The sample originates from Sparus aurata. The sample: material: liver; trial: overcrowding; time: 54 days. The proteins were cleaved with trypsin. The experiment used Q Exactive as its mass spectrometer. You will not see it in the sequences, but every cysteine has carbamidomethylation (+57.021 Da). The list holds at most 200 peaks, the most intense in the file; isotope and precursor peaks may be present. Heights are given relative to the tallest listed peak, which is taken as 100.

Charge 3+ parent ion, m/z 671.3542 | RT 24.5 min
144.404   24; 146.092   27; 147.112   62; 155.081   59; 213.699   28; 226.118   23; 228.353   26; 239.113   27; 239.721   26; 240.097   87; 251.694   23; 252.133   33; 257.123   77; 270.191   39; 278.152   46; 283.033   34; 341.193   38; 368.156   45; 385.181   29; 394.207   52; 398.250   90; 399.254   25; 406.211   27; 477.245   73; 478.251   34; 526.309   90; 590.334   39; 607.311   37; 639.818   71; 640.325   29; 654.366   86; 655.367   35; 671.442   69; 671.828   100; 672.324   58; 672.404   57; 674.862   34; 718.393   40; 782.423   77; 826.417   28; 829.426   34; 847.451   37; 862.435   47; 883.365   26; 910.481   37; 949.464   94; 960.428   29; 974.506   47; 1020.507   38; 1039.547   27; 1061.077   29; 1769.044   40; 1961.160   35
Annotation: y1+ +K at 147.11, y2+ +M at 278.15, y3+ +Q at 406.21, y4+ +A at 477.25, y5+ +L at 590.33, y6+ +Q at 718.39, y8+ +QQ at 974.51, b2+ +RL at 270.19, b3+ +Q at 398.25, b4+ +Q at 526.31, b5+ +Q at 654.37, b6+ +Q at 782.42, b7+ +Q at 910.48, y7-NH3+ at 829.43, QQ internal at 257.12, QQQ internal at 385.18, b3+ iso1 at 399.25, y4+ iso1 at 478.25, b5+ iso1 at 655.37
Likeliest peptide: RLQQQQQQQQQLAQMK 99%
PTMs: none
Molecular formula: C82H142N30O27S
Calculated mass: 2011.0381 Da
Mass error: +1.3 ppm
Bonds covered: 13 of 15
Protein: GRB10 interacting GYF protein 2 (GIGYF2, A0A671Z0I3)
Protein positions: 968-983
Organism: Sparus aurata
Measured neutral mass: 2011.041 Da
Order not fixed by the main ion series: R1-L2